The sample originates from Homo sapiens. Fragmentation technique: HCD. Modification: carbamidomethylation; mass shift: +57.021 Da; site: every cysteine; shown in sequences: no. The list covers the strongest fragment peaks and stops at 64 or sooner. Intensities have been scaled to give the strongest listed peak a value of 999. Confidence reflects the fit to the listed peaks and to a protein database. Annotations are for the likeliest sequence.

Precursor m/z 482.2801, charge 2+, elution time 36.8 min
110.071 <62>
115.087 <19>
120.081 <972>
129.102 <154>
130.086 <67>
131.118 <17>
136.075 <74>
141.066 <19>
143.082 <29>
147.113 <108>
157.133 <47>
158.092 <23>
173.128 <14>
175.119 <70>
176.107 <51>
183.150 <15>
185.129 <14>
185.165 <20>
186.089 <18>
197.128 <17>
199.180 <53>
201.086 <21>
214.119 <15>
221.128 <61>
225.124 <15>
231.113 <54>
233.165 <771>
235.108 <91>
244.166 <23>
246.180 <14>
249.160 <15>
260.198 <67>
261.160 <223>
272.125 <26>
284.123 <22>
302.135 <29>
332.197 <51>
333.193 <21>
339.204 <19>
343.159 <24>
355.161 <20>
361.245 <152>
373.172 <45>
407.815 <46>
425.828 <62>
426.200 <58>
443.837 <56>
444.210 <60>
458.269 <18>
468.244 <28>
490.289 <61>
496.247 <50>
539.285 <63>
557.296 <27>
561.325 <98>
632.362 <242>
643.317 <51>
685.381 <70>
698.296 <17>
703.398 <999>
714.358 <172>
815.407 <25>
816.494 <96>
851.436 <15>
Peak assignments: {"internal AA-CO": 115.087, "immonium F": 120.081, "y1-H2O": 129.102, "y1-NH3": 130.086, "internal AA": 143.082, "y1": 147.113, "internal LA-CO": 157.133, "internal LA": 185.129, "internal AE": 201.086, "internal AAA": 214.119, "a2": 233.165, "y2": 260.198, "b2": 261.160, "internal AAE": 272.125, "internal AET-H2O": 284.123, "internal AET": 302.135, "b3": 332.197, "internal AAAE": 343.159, "y3": 361.245, "internal AAET": 373.172, "y4": 490.289, "y5": 561.325, "y6": 632.362, "y7": 703.398}
Best hit: FLAAAETLK
Chance of being right: 0.99
PTMs: none; Molecular formula: C45H74N10O13; Calculated mass: 962.5437 Da; Precursor mass error: +2.0 ppm; Share of listed intensity explained: 71%; Bond coverage: 7 of 8; Taxon: Homo sapiens; Stretches of unproven order: F1-L2